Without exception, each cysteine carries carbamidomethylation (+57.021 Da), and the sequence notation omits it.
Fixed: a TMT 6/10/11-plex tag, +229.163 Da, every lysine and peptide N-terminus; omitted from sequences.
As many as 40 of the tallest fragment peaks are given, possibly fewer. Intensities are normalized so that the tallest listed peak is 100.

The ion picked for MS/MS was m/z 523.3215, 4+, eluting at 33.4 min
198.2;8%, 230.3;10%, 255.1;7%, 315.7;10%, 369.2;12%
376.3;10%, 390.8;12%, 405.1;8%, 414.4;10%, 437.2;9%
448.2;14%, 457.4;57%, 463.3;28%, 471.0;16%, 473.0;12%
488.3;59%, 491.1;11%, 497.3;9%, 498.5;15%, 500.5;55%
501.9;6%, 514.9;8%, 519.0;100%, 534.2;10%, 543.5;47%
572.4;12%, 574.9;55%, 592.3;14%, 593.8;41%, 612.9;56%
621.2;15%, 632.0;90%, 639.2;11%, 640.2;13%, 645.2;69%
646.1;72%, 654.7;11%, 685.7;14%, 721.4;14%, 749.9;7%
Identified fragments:
y1 +K 376.3
y2 +S 463.3
y3 +E 592.3
y4 +E 721.4
b2(2+) +KK 473.0
b5(2+) +PQA 621.2
b6(2+) +E 685.7
b6(3+) 457.4
b7(2+) +E 749.9
b7(3+) 500.5
b8(3+) +E 543.5
parent-H2O(4+) 519.0
Candidate sequences:
1. KKPQAEEESK (firm)
Modifications: only the fixed ones
Elemental formula: C81[13C]16H164N18[15N]4O27
Theoretical neutral mass: 2089.2554 Da
Error: +0.7 ppm
Share of listed intensity explained: 36%
Bonds covered: 6 of 9
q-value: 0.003
Protein: Biorientation of chromosomes in cell division protein 1-like 1 (Bod1l, E9Q6J5)
Taxon: Mus musculus
Observed mass: 2089.257 Da
Order not fixed by the main ion series: K1-K2, P3-A5

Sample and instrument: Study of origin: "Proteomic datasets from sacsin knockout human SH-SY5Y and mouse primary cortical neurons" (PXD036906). In terms of species, the sample is from Mus musculus. The proteins were cleaved with trypsin. Ion dissociation was performed by CID. Fragments were measured at unit resolution, so match them within 0.5 m/z.